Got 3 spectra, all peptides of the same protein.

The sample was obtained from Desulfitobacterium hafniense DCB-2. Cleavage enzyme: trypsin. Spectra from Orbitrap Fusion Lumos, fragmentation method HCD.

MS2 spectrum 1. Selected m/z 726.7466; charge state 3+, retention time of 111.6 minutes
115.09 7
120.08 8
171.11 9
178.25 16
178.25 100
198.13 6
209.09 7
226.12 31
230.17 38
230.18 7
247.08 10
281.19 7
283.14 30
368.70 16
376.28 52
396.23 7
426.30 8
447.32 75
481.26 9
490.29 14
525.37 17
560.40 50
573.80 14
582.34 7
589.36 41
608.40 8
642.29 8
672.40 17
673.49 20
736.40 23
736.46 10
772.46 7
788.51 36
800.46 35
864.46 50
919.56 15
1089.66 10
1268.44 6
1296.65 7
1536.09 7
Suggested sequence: [TMT6plex]-M[Oxidation]LVM[Oxidation]QPQGLMDIIAK[TMT6plex]
Confidence: confident, 99%
Matched peaks:
171.11 GL internal
198.13 QP-CO internal
226.12 QP internal
230.17 tag ion
247.08 MD internal
283.14 PQG internal
376.28 y(1)
396.23 PQGL internal
426.30 b(2)-CH4SO
447.32 y(2)
490.29 b(2)
525.37 b(3)-CH4SO
560.40 y(3)
589.36 b(3)
642.29 PQGLMD internal
672.40 b(4)-CH4SO
673.49 y(4)
736.40 b(4)
788.51 y(5)
800.46 b(5)-CH4SO
864.46 b(5)
919.56 y(6)
1089.66 y(8)

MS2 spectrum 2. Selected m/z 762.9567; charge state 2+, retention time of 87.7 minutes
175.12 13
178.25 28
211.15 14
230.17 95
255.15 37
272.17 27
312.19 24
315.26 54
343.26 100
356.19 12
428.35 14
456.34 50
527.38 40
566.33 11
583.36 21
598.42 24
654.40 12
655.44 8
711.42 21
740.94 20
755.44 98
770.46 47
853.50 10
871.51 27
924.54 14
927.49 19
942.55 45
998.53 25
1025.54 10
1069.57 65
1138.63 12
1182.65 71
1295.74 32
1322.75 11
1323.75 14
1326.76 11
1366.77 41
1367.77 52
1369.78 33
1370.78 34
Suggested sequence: [TMT6plex]-LIAAGDTAPLTPR
Confidence: confident, 99%
Matched peaks:
175.12 y(1)
211.15 PL internal
230.17 tag ion
255.15 y(2)-NH3
272.17 y(2)
312.19 PLT internal
315.26 a(1)
343.26 b(1)
356.19 y(3)-NH3
428.35 a(2)
456.34 b(2)
527.38 b(3)
566.33 y(5)-NH3
583.36 y(5)
598.42 b(4)
654.40 y(6)
655.44 b(5)
755.44 y(7)
770.46 b(6)
853.50 b(7)-H2O
871.51 b(7)
924.54 b(8)-H2O
927.49 y(9)
942.55 b(8)
998.53 y(10)
1069.57 y(11)
1182.65 y(12)

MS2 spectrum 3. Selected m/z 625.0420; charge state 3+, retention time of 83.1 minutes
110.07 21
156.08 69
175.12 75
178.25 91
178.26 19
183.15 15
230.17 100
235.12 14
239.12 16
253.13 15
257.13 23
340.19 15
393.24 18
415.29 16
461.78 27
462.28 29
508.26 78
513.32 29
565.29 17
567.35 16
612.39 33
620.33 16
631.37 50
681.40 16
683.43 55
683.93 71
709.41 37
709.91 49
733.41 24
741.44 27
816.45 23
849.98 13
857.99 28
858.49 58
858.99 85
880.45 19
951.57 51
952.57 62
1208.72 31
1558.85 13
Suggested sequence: [TMT6plex]-YDGK[TMT6plex]PIEVGPLAR
Confidence: confident, 99%
Matched peaks:
175.12 y(1)
230.17 tag ion
340.19 PIE internal
393.24 b(1)
461.78 b(4)++
462.28 b(4)++ isotope
508.26 b(2)
513.32 y(5)
565.29 b(3)
612.39 y(6)
631.37 b(7)++
683.43 y(11)++
683.93 y(11)++ isotope
709.41 b(9)++
709.91 b(9)++ isotope
951.57 y(9)

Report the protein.
Hydrogen:quinone oxidoreductase (Dhaf_2742, B8FWF6).

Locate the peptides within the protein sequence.
LIAAGDTAPLTPR (141-153), YDGKPIEVGPLAR (339-351), MLVMQPQGLMDIIAK (352-366).

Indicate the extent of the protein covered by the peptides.
They cover 8% of the protein, 41 of its 518 residues.